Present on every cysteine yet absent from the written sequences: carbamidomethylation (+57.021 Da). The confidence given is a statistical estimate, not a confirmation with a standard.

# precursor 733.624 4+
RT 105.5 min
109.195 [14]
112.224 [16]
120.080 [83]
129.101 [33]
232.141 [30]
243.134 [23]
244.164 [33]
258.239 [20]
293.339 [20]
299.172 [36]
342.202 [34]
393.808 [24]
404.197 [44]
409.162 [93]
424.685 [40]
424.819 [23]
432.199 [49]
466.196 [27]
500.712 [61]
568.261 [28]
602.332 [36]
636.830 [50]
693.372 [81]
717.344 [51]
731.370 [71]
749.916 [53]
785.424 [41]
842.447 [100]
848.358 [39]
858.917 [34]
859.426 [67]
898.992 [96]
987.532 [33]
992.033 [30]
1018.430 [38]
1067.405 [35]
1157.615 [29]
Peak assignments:
232.141 y2 +GR
731.370 y6
859.426 y7 +Q
987.532 y8 +K
1157.615 y10 +AV
636.830 y11++ +D
693.372 y12++ +L
749.916 y13++ +I
785.424 y14++ +A
842.447 y15++ +N
898.992 y16++ +L
992.033 y18++ +SV
848.358 b7
424.685 b7++
568.261 b10++ +TSV
717.344 b13++ +LNA
466.196 b8-H2O++
1018.430 b9-H2O
243.134 EL internal
299.172 LNA internal
342.202 ILD internal
Candidates:
* M[Oxidation]HELSYATSVLNAILDAVKQQEELGR (0.99)
Modifications: oxidation on M1
Molecular formula: C126H207N35O43S
Explained intensity: 62%
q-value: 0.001
From protein: Hydrogenase maturation factor HypA (hypA, Q6M0H0)
Measured neutral mass: 2930.467 Da
Residues the ladder does not order: M1-A7, S9-V10, A17-V18, Q21-L24, G25-R26

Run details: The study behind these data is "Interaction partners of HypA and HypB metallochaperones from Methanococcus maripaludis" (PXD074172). Species of origin: Methanococcus maripaludis. The sample: material: Strep-Tactin affinity-purified protein complexes. Digest: trypsin. Spectra from Orbitrap Fusion Lumos.